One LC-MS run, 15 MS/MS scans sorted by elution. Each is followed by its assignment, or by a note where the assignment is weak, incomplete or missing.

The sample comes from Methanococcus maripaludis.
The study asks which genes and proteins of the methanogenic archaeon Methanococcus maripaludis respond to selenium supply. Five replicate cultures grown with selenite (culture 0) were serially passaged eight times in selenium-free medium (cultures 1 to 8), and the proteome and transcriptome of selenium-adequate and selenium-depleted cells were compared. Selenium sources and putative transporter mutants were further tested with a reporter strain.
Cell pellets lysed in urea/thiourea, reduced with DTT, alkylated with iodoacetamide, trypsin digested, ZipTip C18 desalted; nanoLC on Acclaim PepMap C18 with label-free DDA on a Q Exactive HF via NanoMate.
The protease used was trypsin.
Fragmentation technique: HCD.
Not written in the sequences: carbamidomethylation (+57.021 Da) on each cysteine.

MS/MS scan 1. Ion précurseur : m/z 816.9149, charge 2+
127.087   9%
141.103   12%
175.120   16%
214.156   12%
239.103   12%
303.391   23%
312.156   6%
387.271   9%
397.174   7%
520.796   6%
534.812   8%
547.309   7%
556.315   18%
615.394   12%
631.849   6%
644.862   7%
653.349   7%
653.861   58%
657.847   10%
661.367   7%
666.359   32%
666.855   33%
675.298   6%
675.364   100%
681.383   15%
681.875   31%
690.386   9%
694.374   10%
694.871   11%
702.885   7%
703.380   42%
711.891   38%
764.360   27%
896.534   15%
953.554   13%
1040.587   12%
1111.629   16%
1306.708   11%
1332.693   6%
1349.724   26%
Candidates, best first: not identified

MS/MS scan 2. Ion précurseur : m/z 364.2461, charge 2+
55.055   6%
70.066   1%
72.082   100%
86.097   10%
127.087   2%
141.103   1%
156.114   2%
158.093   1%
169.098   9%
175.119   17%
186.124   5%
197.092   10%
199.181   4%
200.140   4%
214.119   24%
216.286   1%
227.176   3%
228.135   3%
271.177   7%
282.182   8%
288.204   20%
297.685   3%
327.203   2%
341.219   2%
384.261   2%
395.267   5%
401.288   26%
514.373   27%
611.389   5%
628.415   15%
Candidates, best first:
#1 GLGVLIR 60%
Ion assignments: [(72.082, "immonium V"), (86.097, "immonium L/I"), (158.093, "y1-17"), (175.119, "y1"), (199.181, "int(LI-28)"), (200.140, "a3"), (227.176, "int(LI)"), (228.135, "b3"), (271.177, "y2-17"), (288.204, "y2"), (327.203, "b4"), (384.261, "y3-17"), (401.288, "y3")]

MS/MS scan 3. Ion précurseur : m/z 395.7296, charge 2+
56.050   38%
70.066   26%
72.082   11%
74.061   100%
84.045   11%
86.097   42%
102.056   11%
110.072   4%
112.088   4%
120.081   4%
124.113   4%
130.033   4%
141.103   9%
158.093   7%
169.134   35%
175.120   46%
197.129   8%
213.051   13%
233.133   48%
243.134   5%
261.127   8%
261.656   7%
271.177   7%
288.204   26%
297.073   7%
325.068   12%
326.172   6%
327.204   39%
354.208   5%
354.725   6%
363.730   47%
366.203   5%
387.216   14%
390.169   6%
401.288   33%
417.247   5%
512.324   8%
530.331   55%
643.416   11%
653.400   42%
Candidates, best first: no peptide assigned

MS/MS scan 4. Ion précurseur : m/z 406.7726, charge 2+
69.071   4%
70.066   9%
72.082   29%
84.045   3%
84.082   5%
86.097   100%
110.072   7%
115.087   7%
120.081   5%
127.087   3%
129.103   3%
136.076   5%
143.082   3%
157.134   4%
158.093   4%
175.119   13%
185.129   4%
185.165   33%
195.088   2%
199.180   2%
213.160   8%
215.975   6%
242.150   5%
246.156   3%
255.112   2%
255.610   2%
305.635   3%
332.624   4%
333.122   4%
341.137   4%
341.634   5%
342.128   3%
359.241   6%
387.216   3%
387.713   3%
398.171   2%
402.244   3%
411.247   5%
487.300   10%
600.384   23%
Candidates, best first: unknown

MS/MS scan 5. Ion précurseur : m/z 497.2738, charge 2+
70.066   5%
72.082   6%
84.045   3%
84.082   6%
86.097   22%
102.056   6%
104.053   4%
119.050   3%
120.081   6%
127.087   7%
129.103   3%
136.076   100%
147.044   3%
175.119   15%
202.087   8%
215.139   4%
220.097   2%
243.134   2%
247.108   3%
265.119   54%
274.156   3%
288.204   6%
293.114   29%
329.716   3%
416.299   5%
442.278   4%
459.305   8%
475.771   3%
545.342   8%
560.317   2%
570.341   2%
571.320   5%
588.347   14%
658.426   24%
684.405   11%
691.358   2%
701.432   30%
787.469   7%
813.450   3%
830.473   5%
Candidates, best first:
#1 YTPKTIDR 25%
Ion assignments: [(70.066, "immonium P"), (84.082, "immonium K-17"), (86.097, "immonium L/I"), (136.076, "immonium Y"), (175.119, "y1"), (215.139, "int(TI)"), (247.108, "b2-18"), (265.119, "b2"), (813.450, "y7-17"), (830.473, "y7")]

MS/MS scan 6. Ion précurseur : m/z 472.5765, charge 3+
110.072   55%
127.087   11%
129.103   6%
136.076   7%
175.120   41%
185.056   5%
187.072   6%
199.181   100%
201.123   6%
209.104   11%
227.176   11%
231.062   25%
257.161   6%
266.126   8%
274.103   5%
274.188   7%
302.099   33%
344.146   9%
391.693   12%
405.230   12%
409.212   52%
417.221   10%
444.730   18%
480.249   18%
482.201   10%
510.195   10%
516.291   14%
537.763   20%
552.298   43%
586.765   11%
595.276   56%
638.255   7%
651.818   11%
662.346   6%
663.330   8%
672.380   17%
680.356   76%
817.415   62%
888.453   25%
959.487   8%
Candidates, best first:
#1 LIDDAAHQFMVR 99%
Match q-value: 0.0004
Ion assignments: [(110.072, "immonium H"), (175.120, "y1"), (187.072, "int(DA)"), (199.181, "a2"), (209.104, "int(AH)"), (227.176, "b2"), (231.062, "int(DD)"), (257.161, "y2-17"), (266.126, "int(HQ)"), (274.188, "y2"), (302.099, "int(DDA)"), (344.146, "int(IDD)"), (405.230, "y3"), (409.212, "y6^2"), (444.730, "y7^2"), (480.249, "y8^2"), (537.763, "y9^2"), (552.298, "y4"), (586.765, "y10-17^2"), (595.276, "y10^2"), (651.818, "y11^2"), (663.330, "y5-17"), (680.356, "y5"), (817.415, "y6"), (888.453, "y7"), (959.487, "y8")]

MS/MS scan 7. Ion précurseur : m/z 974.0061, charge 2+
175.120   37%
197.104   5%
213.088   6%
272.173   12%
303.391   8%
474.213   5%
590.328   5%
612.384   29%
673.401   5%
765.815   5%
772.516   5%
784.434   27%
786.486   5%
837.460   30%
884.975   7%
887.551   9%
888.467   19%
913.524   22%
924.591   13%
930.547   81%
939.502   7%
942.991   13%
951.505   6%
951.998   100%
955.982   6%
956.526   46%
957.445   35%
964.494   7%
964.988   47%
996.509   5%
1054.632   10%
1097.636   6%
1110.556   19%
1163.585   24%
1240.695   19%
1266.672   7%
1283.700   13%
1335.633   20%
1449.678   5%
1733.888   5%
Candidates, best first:
#1 GRPAQVLDNPDGDNPIIR 90%
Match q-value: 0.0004
Ion assignments: [(175.120, "y1"), (197.104, "b2-17"), (612.384, "y5"), (784.434, "y7"), (837.460, "b8"), (951.505, "b9"), (996.509, "y9"), (1110.556, "y10"), (1163.585, "b11"), (1335.633, "b13"), (1449.678, "b14"), (1733.888, "y16")]

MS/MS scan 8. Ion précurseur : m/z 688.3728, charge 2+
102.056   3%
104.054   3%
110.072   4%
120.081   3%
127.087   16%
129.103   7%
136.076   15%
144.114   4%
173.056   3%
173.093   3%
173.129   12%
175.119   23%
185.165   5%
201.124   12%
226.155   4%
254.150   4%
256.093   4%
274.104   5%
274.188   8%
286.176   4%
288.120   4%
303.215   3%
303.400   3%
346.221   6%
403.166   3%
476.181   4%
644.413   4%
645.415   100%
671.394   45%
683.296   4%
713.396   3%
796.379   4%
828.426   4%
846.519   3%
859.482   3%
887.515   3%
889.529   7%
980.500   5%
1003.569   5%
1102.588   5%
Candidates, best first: no peptide assigned

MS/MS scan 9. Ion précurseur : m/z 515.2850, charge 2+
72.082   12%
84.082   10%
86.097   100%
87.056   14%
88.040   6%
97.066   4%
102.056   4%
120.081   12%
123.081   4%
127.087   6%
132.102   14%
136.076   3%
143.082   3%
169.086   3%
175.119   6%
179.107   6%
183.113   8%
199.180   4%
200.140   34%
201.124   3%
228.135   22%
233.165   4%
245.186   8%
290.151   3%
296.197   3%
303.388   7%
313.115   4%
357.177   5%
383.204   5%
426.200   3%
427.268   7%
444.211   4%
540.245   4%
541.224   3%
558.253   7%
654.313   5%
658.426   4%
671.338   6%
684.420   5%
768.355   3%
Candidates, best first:
#1 NLESNLNLI 98%
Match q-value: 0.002
Ion assignments: [(86.097, "immonium L/I"), (87.056, "a1"), (102.056, "immonium E"), (132.102, "y1"), (200.140, "a2"), (228.135, "b2"), (245.186, "y2"), (357.177, "b3"), (426.200, "b4-18"), (444.211, "b4"), (540.245, "b5-18"), (541.224, "b5-17"), (558.253, "b5"), (654.313, "b6-17"), (671.338, "b6"), (768.355, "b7-17")]

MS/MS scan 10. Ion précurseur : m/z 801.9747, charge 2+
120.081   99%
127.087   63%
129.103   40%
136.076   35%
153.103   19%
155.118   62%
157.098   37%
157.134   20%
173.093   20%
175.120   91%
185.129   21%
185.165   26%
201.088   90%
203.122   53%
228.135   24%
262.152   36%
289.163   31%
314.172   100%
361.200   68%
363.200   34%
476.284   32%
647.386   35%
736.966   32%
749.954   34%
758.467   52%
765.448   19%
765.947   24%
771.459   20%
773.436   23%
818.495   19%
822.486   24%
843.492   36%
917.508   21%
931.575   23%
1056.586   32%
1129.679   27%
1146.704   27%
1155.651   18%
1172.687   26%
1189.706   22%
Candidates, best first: unassigned

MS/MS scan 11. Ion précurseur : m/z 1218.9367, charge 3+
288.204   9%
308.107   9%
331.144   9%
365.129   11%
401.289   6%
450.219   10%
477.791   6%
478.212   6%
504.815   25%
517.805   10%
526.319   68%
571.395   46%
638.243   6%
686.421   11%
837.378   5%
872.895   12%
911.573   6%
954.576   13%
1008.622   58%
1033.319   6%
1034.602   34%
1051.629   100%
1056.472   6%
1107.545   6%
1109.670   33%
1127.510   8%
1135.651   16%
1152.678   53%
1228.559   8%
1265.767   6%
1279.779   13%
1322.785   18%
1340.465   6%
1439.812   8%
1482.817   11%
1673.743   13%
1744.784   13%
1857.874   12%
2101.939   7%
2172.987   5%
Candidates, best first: no reliable match

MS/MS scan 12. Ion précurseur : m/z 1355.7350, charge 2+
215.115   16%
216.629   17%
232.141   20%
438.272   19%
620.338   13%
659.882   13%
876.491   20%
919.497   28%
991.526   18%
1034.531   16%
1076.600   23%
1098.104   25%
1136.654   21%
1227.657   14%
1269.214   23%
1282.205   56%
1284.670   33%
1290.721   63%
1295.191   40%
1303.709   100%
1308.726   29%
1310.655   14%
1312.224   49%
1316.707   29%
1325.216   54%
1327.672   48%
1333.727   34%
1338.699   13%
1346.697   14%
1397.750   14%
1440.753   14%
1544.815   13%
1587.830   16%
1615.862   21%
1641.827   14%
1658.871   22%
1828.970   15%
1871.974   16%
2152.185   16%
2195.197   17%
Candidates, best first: unidentified

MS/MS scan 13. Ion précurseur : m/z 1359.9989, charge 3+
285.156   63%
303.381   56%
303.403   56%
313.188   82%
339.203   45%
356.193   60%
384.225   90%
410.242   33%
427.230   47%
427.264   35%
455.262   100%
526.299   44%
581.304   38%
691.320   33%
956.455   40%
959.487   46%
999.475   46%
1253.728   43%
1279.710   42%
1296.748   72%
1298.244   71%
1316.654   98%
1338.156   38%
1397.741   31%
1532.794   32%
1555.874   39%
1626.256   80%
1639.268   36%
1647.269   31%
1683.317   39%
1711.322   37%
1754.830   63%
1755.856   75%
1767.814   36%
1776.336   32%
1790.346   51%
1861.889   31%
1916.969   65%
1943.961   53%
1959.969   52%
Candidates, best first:
#1 AAVAAAASGISVCM(+15.99)ATGNSNAGVNGWYLSQLLHKEYHSR 60%
Ion assignments: [(285.156, "int(AAAA)"), (313.188, "b4"), (384.225, "b5"), (427.264, "a6"), (455.262, "b6"), (526.299, "b7"), (691.320, "y5"), (1397.741, "y11"), (1639.268, "y29-18^2"), (1767.814, "y32-18^2"), (1916.969, "y15"), (1959.969, "y37-17^2")]

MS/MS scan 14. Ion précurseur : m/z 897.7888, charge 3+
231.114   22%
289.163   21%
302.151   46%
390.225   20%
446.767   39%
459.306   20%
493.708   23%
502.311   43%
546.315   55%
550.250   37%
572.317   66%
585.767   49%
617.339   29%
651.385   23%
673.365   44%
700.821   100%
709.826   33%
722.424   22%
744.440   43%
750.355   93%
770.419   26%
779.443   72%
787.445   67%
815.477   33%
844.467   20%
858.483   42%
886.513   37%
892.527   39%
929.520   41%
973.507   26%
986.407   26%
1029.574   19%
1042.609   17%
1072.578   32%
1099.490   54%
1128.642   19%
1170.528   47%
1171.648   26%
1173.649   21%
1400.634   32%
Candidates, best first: no confident match

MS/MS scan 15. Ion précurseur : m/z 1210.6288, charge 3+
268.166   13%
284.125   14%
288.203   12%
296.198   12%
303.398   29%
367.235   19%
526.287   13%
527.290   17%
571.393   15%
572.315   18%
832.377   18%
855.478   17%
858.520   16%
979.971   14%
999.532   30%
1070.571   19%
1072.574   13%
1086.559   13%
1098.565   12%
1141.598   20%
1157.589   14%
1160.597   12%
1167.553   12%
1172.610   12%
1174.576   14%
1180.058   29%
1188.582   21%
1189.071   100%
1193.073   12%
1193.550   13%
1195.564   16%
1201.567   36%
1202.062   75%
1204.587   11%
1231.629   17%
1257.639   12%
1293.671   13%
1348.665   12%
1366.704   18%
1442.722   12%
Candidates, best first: no peptide assigned